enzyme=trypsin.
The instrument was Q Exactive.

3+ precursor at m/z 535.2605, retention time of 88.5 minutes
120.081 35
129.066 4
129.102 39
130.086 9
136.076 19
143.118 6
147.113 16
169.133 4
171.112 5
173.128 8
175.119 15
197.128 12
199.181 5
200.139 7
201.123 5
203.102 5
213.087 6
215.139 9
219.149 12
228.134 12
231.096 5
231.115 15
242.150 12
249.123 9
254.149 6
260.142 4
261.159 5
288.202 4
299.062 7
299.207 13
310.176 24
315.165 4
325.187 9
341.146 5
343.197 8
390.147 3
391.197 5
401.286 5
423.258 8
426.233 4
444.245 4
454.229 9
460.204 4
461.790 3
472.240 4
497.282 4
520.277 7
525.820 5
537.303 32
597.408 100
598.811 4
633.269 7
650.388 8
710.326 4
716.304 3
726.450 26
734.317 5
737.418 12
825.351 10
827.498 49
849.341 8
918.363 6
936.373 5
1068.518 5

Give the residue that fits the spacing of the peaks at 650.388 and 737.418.
Observed 87.030, residue mass 87.032, matched to serine (S).

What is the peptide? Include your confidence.
EFMKDTDSINLYK - very strong

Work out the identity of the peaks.
129.102  y1-H2O
120.081  F immonium
537.303  y4
310.176  y2
136.076  Y immonium
147.113  y1
737.418  y6
249.123  a2
130.086  y1-NH3
849.341  b7-H2O
423.258  y3
650.388  y5
633.269  b5-H2O
520.277  y4-NH3
734.317  b6-H2O
391.197  int NLY
936.373  b8-H2O
1068.518  y9
460.204  int KDTD
315.165  int SIN
598.811  y10++
390.147  b3-H2O
Likely co-fragmented peptide: AGLTEPVLIR (2+), giving b2 129.066, y1 175.119, b3 242.150, y2 288.202, b4 343.197, y3 401.286, b5 472.240, y5 597.408, y6 726.450, y7 827.498